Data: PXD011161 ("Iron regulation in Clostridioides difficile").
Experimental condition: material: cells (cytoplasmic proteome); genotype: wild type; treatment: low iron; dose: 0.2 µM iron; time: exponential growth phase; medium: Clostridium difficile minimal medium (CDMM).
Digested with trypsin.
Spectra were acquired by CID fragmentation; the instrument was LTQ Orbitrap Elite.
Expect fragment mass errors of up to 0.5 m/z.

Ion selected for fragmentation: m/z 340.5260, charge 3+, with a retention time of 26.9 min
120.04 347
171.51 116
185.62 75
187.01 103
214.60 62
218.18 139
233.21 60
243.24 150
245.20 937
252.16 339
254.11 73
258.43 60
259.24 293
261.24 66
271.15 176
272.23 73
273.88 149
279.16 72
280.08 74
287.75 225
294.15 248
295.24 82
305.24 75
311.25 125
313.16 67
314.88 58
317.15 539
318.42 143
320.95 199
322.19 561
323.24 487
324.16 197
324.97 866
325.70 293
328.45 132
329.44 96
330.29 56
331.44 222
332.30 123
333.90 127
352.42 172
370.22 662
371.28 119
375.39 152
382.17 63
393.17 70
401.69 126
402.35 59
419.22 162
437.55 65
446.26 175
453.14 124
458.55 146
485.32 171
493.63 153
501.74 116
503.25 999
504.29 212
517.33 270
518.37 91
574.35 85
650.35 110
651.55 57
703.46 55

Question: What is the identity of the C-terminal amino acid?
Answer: K = lysine.

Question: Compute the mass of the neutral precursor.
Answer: First m/z − 1.00728, then × 3: 1018.556 Da.

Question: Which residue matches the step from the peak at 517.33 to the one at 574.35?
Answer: The spacing of 57.02 matches glycine (G), whose residue mass is 57.02.

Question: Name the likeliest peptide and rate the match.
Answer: NRVFGEVAK (prob. 0.99)

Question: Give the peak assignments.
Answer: 120.04 imm(F), 185.62 b3 2+, 214.60 y4-H2O 2+, 218.18 y2, 243.24 a2 or y5-H2O 2+, 252.16 y5 2+, 254.11 b2-NH3, 259.24 b4 2+, 271.15 b2, 287.75 b5 2+, 317.15 y3, 325.70 y6 2+, 352.42 b6 2+, 370.22 b3, 371.28 b3 13C, 375.39 y7 2+, 401.69 b7 2+, 446.26 y4, 503.25 y5, 504.29 y5 13C, 517.33 b4, 518.37 b4 13C, 574.35 b5, 650.35 y6, 651.55 y6 13C, 703.46 b6

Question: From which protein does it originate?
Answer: Ion-translocating oxidoreductase complex subunit D (rnfD, A0AAX3GWA9), residues 317 to 325 (shared; other genes: 1).

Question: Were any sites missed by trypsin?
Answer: 1 in total, after R2.

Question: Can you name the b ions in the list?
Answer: b2, b3, b4, b5, b6 and b7.